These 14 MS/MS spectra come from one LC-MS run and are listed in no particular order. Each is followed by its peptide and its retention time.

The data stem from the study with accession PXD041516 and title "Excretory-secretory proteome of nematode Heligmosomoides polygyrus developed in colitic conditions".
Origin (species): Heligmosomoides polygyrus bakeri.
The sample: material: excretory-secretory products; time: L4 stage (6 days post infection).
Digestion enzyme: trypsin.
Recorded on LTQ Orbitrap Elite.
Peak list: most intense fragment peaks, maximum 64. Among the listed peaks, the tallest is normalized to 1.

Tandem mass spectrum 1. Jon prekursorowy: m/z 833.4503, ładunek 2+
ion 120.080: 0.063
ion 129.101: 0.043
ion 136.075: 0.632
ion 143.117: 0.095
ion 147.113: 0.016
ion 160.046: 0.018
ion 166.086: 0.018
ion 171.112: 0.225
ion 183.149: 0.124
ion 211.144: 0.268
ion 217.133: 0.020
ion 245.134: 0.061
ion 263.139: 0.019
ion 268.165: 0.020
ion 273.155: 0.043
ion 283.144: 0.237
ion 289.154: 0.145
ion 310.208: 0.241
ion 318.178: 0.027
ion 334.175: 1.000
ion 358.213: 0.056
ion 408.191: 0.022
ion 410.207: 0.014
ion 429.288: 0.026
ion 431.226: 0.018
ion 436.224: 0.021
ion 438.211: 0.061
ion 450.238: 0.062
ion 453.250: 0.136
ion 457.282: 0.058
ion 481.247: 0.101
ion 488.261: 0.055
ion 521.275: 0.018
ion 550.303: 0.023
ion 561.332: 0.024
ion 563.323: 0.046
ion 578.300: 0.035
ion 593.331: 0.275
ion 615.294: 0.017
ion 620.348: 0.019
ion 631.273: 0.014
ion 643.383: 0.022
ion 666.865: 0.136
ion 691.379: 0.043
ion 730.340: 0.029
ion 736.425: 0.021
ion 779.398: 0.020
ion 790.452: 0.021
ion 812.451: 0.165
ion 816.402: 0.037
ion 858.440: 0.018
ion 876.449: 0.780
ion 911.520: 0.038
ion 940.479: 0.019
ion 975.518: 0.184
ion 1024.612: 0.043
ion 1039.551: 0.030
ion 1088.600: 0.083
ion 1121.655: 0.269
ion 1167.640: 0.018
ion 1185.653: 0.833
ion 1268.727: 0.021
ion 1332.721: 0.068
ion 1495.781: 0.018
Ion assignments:
147.113 y1
450.238 y4
563.323 y5
779.398 y7
876.449 y8
975.518 y9
488.261 y9^2
1088.600 y10
1185.653 y11
593.331 y11^2
1332.721 y12
666.865 y12^2
1495.781 y13
171.112 b2
334.175 b3
481.247 b4
578.300 b5
691.379 b6
790.452 b7
129.101 y1-18
812.451 y8-64
858.440 y8-18
911.520 y9-64
1121.655 y11-64
1167.640 y11-18
561.332 y11-64^2
1268.727 y12-64
143.117 a2
453.250 a4
550.303 a5
183.149 internal PI-28
211.144 internal PI
263.139 internal VY
358.213 internal FPI
408.191 internal YFP
410.207 internal VYF
457.282 internal FPIV
521.275 internal YFPI
631.273 internal PSEIGM(+15.99)
120.080 Imm-F
136.075 Imm-Y
Rank 1: AVYFPIVPSEIGM(+15.99)VK
Probability correct: 99%
RT: 127.8 min

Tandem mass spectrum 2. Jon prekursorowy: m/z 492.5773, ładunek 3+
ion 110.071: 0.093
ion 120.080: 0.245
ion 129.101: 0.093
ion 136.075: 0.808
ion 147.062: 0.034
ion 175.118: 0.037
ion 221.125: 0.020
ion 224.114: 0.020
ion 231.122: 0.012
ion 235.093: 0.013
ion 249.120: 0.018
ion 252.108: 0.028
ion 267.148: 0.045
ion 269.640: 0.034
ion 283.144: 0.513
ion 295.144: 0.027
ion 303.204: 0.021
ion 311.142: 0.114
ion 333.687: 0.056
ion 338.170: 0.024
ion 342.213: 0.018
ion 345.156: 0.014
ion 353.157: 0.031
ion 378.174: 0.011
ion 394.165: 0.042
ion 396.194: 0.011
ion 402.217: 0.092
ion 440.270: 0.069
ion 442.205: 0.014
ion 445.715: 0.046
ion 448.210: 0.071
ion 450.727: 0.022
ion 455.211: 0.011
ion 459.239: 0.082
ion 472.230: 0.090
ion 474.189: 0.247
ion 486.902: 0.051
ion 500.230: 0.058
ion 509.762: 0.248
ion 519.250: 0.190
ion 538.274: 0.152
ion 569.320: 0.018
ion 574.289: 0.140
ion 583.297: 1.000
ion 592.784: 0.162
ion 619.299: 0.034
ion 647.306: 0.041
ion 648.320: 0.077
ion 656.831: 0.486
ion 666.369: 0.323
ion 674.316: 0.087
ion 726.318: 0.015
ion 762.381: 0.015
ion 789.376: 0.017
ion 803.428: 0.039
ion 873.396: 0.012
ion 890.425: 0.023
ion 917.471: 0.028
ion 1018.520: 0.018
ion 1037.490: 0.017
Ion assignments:
440.270 y3
569.320 y4
666.369 y5
333.687 y5^2
803.428 y6
402.217 y6^2
917.471 y7
459.239 y7^2
1018.520 y8
509.762 y8^2
583.297 y9^2
656.831 y10^2
311.142 b2
129.101 y1-18
450.727 y7-17^2
574.289 y9-18^2
648.320 y10-17^2
283.144 a2
486.902 precursor-17^3
224.114 internal NH-28
252.108 internal NH
267.148 internal FF-28
295.144 internal FF
353.157 internal TNH
396.194 internal FFT
110.071 Imm-H
120.080 Imm-F
136.075 Imm-Y
Rank 1: YFFTNHPEHRK
Probability correct: 99%
RT: 39.4 min

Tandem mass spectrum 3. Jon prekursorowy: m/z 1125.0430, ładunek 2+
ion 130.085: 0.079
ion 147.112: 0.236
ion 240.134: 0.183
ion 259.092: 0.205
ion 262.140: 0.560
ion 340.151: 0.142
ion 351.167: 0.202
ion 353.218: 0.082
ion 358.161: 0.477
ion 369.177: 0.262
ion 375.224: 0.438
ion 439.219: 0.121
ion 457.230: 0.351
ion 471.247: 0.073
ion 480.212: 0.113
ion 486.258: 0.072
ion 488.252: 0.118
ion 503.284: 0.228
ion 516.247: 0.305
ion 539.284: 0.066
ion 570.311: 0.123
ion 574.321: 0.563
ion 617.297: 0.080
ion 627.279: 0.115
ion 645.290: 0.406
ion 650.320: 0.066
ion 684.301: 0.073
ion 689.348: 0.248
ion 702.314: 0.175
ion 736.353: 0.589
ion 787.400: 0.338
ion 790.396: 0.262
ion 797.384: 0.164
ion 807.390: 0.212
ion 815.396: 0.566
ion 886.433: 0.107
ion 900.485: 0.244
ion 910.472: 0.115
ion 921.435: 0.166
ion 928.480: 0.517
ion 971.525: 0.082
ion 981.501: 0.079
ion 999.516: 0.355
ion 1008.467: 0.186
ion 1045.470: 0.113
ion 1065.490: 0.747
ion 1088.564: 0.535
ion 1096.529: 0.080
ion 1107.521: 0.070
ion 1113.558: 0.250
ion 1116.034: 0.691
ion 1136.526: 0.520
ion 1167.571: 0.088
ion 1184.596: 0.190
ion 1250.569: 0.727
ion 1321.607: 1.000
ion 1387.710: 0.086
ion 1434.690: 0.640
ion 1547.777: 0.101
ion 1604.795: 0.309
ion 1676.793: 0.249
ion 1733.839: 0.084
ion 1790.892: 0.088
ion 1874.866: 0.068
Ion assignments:
147.112 y1
262.140 y2
375.224 y3
503.284 y4
574.321 y5
689.348 y6
790.396 y7
921.435 y8
1008.467 y9
1065.490 y10
1136.526 y11
1250.569 y12
1321.607 y13
1434.690 y14
1547.777 y15
1604.795 y16
1733.839 y17
240.134 b2
369.177 b3
516.247 b4
645.290 b5
702.314 b6
815.396 b7
928.480 b8
999.516 b9
1113.558 b10
1184.596 b11
1874.866 b18
130.085 y1-17
486.258 y4-17
351.167 b3-18
627.279 b5-18
684.301 b6-18
797.384 b7-18
910.472 b8-18
981.501 b9-18
1096.529 b10-17
1167.571 b11-17
488.252 a4
617.297 a5
787.400 a7
900.485 a8
971.525 a9
1116.034 precursor-18^2
Rank 1: (-17.03)-QKEFEGLLANAGSMTDAQIDK
Probability correct: 99%
Apparently also in the isolation window: EEVVISDSGELPLAAPFETDK [z=2] - b2 259.092, b3 358.161, b4 457.230, b5 570.311, y6 736.353, y7 807.390, b10 1045.470, y10 1088.564, y13 1387.710, y16 1676.793
RT: 127.0 min

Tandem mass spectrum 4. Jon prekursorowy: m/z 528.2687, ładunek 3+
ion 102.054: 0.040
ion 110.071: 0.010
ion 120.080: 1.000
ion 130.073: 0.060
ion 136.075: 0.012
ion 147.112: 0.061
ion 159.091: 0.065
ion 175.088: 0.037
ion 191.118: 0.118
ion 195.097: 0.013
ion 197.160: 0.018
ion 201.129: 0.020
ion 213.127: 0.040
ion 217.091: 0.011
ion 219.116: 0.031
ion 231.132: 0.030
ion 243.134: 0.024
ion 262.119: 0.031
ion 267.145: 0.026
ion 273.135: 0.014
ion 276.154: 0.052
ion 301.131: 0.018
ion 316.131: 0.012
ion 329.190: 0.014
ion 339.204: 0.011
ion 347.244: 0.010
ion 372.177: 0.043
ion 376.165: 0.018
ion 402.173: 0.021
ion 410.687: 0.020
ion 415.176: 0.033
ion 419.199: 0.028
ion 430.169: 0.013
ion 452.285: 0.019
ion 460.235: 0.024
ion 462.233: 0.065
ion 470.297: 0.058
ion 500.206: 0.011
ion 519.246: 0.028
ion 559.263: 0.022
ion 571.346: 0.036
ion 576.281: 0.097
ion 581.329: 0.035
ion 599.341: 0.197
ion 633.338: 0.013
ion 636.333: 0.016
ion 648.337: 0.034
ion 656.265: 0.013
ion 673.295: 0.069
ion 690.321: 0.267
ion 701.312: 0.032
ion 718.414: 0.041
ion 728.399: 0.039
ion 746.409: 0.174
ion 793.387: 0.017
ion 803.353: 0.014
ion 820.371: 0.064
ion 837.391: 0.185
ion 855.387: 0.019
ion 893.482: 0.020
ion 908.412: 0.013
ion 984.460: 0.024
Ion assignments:
147.112 y1
276.154 y2
462.233 y3
576.281 y4
690.321 y5
837.391 y6
419.199 y6^2
984.460 y7
470.297 b4
599.341 b5
746.409 b6
893.482 b7
673.295 y5-17
820.371 y6-17
410.687 y6-17^2
452.285 b4-18
581.329 b5-18
728.399 b6-18
571.346 a5
718.414 a6
243.134 internal IE
262.119 internal FN
273.135 internal NW-28
301.131 internal NW
316.131 internal WE
372.177 internal IEE
376.165 internal FNN
415.176 internal NNW
519.246 internal IEEF
102.054 Imm-E
120.080 Imm-F
159.091 Imm-W
Rank 1: KVIEEFFNNWEK
Probability correct: 99%
RT: 102.4 min

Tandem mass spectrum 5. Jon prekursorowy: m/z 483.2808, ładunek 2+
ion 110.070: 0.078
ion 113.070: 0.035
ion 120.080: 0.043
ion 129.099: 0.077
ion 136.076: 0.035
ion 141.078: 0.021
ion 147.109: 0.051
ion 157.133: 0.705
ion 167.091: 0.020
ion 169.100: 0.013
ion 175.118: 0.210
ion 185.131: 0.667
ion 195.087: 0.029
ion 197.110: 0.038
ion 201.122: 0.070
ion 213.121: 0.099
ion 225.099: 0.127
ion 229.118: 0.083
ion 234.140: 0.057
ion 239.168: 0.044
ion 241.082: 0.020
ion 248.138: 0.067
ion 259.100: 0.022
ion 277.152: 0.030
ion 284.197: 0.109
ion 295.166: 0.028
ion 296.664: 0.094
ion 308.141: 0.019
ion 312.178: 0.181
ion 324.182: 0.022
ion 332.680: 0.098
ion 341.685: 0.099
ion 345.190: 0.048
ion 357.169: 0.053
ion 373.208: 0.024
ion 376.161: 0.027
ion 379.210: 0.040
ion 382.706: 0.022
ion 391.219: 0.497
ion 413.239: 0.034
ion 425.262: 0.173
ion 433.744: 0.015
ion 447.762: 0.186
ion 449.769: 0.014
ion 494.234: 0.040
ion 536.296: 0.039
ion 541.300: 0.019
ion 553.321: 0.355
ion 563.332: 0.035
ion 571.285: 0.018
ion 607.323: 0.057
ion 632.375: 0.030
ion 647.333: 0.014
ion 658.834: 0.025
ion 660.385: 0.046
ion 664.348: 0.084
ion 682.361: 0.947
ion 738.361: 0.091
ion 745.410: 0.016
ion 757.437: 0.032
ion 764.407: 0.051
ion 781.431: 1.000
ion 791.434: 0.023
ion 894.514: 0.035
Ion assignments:
175.118 y1
312.178 y2
425.262 y3
553.321 y4
682.361 y5
341.685 y5^2
781.431 y6
391.219 y6^2
894.514 y7
447.762 y7^2
284.197 b3
413.239 b4
541.300 b5
791.434 b7
536.296 y4-17
664.348 y5-18
332.680 y5-18^2
764.407 y6-17
382.706 y6-17^2
157.133 a2
201.122 internal VE-28
229.118 internal VE
379.210 internal QLH
110.070 Imm-H
Rank 1: ALVEQLHR
Probability correct: 99%
RT: 43.4 min

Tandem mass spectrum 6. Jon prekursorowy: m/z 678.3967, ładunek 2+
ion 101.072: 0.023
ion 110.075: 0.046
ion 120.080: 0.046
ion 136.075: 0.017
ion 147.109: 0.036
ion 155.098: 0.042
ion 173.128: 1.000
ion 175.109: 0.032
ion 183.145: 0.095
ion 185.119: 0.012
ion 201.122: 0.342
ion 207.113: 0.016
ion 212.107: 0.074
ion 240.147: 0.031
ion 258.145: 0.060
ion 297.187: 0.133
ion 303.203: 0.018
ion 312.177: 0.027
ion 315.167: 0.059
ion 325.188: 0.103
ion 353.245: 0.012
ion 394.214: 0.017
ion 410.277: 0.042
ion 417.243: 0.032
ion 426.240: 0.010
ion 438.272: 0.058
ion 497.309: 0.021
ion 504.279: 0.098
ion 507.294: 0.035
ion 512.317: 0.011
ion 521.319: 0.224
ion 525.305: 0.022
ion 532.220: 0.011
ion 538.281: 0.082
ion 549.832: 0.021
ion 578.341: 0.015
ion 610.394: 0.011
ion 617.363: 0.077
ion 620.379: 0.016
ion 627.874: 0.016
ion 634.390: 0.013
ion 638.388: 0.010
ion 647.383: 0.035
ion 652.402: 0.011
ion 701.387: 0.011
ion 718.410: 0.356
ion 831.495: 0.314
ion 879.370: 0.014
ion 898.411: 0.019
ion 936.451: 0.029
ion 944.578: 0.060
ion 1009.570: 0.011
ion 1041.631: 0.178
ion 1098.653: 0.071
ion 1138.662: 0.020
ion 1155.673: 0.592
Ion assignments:
303.203 y3
417.243 y4
504.279 y5
617.363 y6
718.410 y7
831.495 y8
944.578 y9
1041.631 y10
521.319 y10^2
1098.653 y11
549.832 y11^2
1155.673 y12
578.341 y12^2
627.874 y13^2
201.122 b2
258.145 b3
315.167 b4
525.305 b6
638.388 b7
701.387 y7-17
512.317 y10-18^2
394.214 b5-18
507.294 b6-18
620.379 b7-18
173.128 a2
497.309 a6
610.394 a7
325.188 internal GGPI
Rank 1: TVGGPIITLSNGVK
Probability correct: 99%
RT: 91.6 min

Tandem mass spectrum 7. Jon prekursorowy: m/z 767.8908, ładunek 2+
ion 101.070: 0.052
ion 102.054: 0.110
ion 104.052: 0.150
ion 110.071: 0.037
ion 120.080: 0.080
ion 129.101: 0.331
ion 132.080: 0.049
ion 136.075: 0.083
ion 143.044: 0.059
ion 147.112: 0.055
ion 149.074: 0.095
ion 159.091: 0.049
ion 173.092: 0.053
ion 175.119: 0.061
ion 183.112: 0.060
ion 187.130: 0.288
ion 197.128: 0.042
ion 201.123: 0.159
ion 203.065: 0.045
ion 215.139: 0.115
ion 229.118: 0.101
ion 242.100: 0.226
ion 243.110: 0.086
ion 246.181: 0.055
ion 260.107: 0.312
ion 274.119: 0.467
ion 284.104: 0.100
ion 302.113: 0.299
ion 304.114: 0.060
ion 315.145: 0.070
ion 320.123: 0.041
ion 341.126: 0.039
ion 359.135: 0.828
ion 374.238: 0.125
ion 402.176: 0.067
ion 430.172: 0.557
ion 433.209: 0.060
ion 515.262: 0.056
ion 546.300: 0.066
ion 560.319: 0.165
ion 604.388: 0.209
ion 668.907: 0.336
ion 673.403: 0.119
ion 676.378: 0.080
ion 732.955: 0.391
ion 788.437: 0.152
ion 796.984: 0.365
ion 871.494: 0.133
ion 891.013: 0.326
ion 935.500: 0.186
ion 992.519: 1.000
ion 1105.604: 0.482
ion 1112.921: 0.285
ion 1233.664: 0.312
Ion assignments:
147.112 y1
246.181 y2
374.238 y3
560.319 y4
673.403 y5
788.437 y6
935.500 y7
992.519 y8
1105.604 y9
1233.664 y11
302.113 b2
359.135 b3
430.172 b4
129.101 y1-18
284.104 b2-18
341.126 b3-18
274.119 a2
402.176 a4
201.123 internal DL-28
229.118 internal DL
315.145 internal WQ
320.123 internal GFD
433.209 internal IGFD
101.070 Imm-Q
120.080 Imm-F
159.091 Imm-W
Rank 1: DWGAIGFDLWQVK
Probability correct: 99%
RT: 153.8 min

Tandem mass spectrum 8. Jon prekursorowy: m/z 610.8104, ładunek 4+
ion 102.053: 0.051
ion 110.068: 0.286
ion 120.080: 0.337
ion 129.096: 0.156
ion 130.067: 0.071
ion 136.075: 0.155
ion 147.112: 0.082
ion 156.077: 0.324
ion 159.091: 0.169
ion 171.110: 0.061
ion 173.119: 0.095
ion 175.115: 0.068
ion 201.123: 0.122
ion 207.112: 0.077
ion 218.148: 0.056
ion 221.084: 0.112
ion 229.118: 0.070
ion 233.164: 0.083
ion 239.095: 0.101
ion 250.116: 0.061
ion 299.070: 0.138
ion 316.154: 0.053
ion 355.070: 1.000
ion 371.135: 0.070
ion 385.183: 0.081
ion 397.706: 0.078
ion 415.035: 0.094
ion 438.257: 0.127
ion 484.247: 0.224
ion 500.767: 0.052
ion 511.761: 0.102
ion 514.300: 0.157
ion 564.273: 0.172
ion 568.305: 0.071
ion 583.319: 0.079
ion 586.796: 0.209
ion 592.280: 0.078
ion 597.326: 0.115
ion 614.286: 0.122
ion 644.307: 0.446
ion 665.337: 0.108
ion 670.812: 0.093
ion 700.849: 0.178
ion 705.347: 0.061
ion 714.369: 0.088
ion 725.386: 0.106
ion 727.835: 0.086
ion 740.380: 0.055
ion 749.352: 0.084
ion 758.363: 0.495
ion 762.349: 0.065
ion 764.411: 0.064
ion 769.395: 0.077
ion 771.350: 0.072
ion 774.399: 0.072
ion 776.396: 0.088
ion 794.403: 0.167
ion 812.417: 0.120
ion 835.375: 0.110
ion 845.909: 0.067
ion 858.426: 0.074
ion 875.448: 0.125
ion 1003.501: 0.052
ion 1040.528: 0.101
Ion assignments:
156.077 y1
665.337 y6
764.411 y7
500.767 y9^2
586.796 y11^2
644.307 y12^2
700.849 y13^2
758.363 y14^2
858.426 y16^2
484.247 b5
597.326 b6
725.386 b7
812.417 b8
1040.528 b10
749.352 y14-18^2
794.403 b8-18
316.154 internal SID
Rank 1: LPGSEIQSIDIDGDVHVHSATLH
Probability correct: 99%
RT: 178.0 min

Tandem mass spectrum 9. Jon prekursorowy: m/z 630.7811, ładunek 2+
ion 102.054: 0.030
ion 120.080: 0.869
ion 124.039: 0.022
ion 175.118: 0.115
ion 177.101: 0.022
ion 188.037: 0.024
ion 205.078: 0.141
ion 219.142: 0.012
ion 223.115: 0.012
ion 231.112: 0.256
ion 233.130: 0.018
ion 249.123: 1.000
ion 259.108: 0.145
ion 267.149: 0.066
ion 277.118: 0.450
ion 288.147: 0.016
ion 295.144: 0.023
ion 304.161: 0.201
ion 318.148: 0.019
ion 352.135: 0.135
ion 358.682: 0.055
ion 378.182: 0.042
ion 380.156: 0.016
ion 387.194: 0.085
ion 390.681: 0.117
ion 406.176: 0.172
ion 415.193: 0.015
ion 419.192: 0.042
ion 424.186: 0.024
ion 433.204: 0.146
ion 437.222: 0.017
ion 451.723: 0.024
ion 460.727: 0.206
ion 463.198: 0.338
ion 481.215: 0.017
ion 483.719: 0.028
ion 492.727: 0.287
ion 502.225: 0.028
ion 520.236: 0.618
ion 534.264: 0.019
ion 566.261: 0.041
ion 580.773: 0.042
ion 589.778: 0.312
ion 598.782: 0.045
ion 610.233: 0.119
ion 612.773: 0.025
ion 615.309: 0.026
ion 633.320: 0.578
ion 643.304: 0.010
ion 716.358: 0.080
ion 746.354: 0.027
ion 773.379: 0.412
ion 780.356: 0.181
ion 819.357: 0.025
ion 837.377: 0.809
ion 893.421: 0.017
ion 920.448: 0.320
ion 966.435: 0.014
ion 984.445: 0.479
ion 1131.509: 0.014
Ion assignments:
175.118 y1
304.161 y2
433.204 y3
520.236 y4
633.320 y5
780.356 y6
390.681 y6^2
837.377 y7
419.192 y7^2
984.445 y8
492.727 y8^2
1131.509 y9
566.261 y9^2
277.118 b2
424.186 b3
415.193 y3-18
502.225 y4-18
615.309 y5-18
716.358 y6-64
358.682 y6-64^2
773.379 y7-64
387.194 y7-64^2
920.448 y8-64
966.435 y8-18
460.727 y8-64^2
483.719 y8-18^2
534.264 y9-64^2
259.108 b2-18
406.176 b3-18
463.198 b4-18
610.233 b5-18
102.054 a1
249.123 a2
598.782 precursor-64^2
267.149 internal FF-28
295.144 internal FF
318.148 internal GM(+15.99)L
352.135 internal FGM(+15.99)
120.080 Imm-F
Rank 1: EFFGM(+15.99)LSEER
Probability correct: 99%
RT: 86.2 min

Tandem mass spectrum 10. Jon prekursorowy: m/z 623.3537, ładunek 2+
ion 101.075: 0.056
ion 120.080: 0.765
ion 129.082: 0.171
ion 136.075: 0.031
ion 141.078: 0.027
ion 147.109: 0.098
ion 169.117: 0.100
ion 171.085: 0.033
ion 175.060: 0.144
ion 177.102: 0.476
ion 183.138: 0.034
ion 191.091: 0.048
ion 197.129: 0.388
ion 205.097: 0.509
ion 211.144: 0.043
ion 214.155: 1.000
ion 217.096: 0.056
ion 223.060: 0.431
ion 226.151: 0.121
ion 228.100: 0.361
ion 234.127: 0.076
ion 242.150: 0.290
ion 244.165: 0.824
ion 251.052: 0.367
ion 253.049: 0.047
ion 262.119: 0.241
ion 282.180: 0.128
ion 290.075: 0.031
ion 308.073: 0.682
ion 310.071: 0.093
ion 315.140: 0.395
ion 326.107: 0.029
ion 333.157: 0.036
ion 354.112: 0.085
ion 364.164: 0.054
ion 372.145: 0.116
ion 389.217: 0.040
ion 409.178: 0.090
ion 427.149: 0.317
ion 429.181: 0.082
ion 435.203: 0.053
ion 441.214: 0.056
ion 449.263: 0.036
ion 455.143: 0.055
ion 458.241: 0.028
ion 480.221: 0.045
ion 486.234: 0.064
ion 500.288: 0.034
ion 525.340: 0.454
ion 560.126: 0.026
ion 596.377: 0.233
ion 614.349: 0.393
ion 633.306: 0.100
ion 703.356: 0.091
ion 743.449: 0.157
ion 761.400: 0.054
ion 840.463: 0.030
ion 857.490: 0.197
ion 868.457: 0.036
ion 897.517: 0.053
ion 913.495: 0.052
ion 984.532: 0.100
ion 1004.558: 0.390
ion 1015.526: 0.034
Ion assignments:
244.165 y2
525.340 y5
596.377 y6
743.449 y7
857.490 y8
1004.558 y9
242.150 b2
389.217 b3
840.463 y8-17
486.234 b4-17
633.306 b5-17
703.356 b6-18
913.495 b8-18
984.532 b9-18
214.155 a2
614.349 precursor-18^2
211.144 internal PL
262.119 internal FN
282.180 internal APL
333.157 internal NFA
120.080 Imm-F
Rank 1: QIFNFAPLAPK
Probability correct: 99%
RT: 113.0 min

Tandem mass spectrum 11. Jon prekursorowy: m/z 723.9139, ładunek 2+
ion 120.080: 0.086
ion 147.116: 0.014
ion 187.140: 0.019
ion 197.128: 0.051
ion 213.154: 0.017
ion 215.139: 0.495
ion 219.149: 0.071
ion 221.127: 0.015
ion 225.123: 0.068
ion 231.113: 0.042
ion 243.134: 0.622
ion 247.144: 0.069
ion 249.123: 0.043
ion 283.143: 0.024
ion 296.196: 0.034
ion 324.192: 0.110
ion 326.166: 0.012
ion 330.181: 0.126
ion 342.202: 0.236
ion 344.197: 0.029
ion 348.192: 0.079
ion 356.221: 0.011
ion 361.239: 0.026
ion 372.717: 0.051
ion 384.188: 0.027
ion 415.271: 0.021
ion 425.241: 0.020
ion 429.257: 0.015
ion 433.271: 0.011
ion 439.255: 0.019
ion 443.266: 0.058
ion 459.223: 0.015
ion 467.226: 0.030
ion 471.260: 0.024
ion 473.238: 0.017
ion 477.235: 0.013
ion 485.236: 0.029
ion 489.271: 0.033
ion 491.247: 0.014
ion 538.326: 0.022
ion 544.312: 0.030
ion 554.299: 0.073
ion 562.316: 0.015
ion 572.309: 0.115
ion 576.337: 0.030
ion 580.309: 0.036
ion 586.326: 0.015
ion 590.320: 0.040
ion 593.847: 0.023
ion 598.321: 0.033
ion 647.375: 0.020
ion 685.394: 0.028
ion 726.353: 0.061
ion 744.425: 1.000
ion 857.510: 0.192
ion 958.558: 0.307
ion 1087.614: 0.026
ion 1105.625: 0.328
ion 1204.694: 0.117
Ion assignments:
576.337 y5
647.375 y6
324.192 y6^2
744.425 y7
372.717 y7^2
857.510 y8
429.257 y8^2
958.558 y9
1105.625 y10
1204.694 y11
243.134 b2
342.202 b3
489.271 b4
590.320 b5
1087.614 y10-18
544.312 y10-18^2
593.847 y11-18^2
225.123 b2-18
471.260 b4-18
572.309 b5-18
685.394 b6-18
215.139 a2
219.149 internal VF-28
221.127 internal FT-28
231.113 internal FT-18
247.144 internal VF
249.123 internal FT
330.181 internal VFT-18
348.192 internal VFT
384.188 internal PANT
485.236 internal PANTT
598.321 internal PANTTL
120.080 Imm-F
Rank 1: EIVFTIPANTTLK
Probability correct: 99%
RT: 109.8 min

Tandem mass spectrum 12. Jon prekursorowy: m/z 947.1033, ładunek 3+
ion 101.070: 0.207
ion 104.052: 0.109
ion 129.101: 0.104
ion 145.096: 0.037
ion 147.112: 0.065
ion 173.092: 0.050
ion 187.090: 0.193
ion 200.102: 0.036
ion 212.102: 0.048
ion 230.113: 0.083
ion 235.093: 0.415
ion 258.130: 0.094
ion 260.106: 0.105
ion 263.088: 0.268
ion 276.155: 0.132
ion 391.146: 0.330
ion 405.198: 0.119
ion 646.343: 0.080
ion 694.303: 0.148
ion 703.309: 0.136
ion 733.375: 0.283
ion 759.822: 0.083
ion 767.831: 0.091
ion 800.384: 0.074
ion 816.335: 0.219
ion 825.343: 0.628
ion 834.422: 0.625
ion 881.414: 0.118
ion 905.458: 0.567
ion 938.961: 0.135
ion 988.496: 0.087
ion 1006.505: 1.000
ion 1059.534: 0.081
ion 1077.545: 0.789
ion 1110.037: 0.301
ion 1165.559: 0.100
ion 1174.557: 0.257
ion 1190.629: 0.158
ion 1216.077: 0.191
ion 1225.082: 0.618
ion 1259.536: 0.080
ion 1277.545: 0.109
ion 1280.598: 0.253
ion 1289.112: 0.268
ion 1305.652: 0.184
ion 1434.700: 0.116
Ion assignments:
147.112 y1
276.155 y2
405.198 y3
646.343 y5
733.375 y6
834.422 y7
905.458 y8
1006.505 y9
1077.545 y10
1190.629 y11
1305.652 y12
1434.700 y13
938.961 y17^2
1110.037 y20^2
1174.557 y21^2
1225.082 y22^2
1289.112 y23^2
263.088 b2
391.146 b3
1277.545 b11
703.309 b12^2
767.831 b13^2
825.343 b14^2
129.101 y1-18
988.496 y9-18
1059.534 y10-18
1165.559 y21-18^2
1216.077 y22-18^2
1280.598 y23-17^2
1259.536 b11-18
694.303 b12-18^2
816.335 b14-18^2
235.093 a2
145.096 internal AT-28
173.092 internal AT
200.102 internal AQ
212.102 internal QT-18
230.113 internal QT
260.106 internal MQ
101.070 Imm-Q
104.052 Imm-M
Rank 1: MMQTENDLDKAQEDLATATSQLEEK
Probability correct: 99%
RT: 117.5 min

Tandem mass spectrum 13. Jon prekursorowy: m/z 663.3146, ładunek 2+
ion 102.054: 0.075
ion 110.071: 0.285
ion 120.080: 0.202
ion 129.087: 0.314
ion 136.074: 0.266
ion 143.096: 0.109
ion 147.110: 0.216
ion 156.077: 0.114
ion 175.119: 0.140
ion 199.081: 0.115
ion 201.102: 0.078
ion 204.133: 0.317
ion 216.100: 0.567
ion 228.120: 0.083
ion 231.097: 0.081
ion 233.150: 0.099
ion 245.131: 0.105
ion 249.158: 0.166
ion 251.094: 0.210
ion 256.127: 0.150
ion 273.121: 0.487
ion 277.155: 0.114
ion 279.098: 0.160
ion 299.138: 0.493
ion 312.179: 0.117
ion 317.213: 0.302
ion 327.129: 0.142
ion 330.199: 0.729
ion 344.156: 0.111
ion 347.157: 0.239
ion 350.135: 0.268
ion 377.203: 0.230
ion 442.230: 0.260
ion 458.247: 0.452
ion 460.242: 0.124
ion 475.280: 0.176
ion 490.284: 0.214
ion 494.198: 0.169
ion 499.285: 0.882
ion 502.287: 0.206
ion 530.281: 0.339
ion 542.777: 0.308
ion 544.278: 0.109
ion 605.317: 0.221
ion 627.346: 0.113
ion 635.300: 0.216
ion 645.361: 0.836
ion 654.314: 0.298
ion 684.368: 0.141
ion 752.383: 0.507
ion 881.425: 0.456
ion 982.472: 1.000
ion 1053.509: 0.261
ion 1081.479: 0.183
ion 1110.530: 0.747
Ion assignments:
147.110 y1
377.203 y3
490.284 y4
605.317 y5
752.383 y6
881.425 y7
982.472 y8
1053.509 y9
1110.530 y10
216.100 b2
273.121 b3
344.156 b4
327.129 b4-17
654.314 precursor-18^2
102.054 Imm-E
120.080 Imm-F
Rank 1: TNGATEFDLTEK
Probability correct: 99%
RT: 65.5 min

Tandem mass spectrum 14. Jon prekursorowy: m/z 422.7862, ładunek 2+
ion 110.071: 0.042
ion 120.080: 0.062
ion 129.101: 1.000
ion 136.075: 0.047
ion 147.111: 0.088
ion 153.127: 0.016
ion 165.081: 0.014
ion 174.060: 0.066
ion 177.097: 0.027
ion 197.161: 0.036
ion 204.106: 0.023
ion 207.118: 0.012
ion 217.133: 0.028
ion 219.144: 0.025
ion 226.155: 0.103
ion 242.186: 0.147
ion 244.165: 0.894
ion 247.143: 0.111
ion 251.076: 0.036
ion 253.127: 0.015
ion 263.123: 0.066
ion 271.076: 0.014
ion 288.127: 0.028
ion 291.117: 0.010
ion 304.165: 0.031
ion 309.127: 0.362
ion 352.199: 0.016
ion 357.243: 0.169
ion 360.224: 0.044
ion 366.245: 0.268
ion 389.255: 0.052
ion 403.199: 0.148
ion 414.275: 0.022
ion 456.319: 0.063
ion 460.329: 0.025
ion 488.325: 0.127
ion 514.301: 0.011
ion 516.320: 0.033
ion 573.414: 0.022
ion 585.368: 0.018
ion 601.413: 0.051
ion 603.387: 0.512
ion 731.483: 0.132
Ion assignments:
147.111 y1
244.165 y2
357.243 y3
456.319 y4
603.387 y5
731.483 y6
366.245 y6^2
242.186 b2
389.255 b3
488.325 b4
601.413 b5
129.101 y1-18
226.155 y2-18
460.329 a4
573.414 a5
414.275 precursor-17^2
247.143 internal FV
120.080 Imm-F
Rank 1: LKFVIPK
Probability correct: 99%
RT: 77.0 min